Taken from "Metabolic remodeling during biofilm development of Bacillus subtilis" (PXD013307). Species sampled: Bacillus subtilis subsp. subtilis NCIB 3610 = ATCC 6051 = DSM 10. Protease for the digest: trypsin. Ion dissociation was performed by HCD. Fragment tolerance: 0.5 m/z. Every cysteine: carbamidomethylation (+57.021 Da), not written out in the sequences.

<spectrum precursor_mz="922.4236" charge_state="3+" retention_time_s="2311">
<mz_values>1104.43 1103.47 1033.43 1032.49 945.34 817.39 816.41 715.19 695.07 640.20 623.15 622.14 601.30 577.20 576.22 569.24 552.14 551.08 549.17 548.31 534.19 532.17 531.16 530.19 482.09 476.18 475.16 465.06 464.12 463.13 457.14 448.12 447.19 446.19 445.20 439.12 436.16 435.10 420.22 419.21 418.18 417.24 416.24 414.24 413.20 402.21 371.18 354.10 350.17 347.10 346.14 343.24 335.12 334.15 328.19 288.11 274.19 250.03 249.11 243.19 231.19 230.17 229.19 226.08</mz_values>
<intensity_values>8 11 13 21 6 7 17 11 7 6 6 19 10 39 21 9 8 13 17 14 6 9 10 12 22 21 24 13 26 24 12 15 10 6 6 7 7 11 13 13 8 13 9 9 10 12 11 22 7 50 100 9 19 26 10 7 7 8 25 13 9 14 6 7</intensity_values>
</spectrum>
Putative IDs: {"[-17.0265]-QNQQSAAGQGQFGTEFASETNAQQVR": "99%"}
Mods: cyclisation to pyroglutamate on the N-terminus
Share of listed intensity explained: 26%
Backbone bonds with an ion: 14 of 25
Source protein: Small, acid-soluble spore protein gamma-type (sspE, P07784)
Taxon: Bacillus subtilis
Neutral mass: 2764.249 Da
Order taken from the database: Q1-N2, A7-F16, V25-R26
Peak identities:
* 226.08 = b2
* 274.19 = y2
* 354.10 = b3
* 402.21 = y3
* 464.12 = b4-H2O
* 482.09 = b4
* 530.19 = y4
* 569.24 = b5
* 601.30 = y5
* 622.14 = b6-H2O
* 640.20 = b6
* 715.19 = y6
* 816.41 = y7
* 817.39 = y7 13C
* 945.34 = y8
* 1032.49 = y9
* 1033.43 = y9 13C
* 1103.47 = y10
* 1104.43 = y10 13C